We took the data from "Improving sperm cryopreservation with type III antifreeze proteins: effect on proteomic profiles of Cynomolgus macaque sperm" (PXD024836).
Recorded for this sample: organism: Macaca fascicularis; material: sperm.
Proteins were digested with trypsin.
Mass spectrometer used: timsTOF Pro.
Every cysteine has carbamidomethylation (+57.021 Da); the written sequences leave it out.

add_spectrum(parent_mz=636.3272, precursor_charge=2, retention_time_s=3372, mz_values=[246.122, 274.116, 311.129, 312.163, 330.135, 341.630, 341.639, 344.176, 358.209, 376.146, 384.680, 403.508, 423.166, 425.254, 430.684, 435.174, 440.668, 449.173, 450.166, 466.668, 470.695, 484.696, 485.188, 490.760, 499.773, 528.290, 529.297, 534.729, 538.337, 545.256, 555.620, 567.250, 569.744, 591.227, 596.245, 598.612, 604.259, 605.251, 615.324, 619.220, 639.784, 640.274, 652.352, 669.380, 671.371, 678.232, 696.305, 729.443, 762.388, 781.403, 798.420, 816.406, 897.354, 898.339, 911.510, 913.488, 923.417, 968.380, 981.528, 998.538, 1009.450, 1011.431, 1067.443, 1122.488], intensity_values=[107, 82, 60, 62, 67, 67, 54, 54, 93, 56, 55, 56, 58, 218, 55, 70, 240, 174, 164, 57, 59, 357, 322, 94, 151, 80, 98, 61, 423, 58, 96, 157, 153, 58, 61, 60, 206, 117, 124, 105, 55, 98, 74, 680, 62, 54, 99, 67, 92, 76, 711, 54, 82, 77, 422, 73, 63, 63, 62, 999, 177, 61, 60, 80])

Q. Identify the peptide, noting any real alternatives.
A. {"SWSLEMLLHR": "confident"}

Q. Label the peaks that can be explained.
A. {"y3": 425.25, "y4": 538.34, "y5": 669.38, "y6": 798.42, "y7": 911.51, "y8": 998.54, "y8++": 499.77, "b2": 274.12, "y5-NH3": 652.35, "y6-NH3": 781.40, "y8-NH3": 981.53, "y8-H2O++": 490.76, "a2": 246.12}

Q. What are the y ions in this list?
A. y3, y4, y5, y6, y7 and y8.

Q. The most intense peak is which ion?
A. m/z 998.538 is identified as y8, representing the last 8 residues (SLEMLLHR), charge 1+.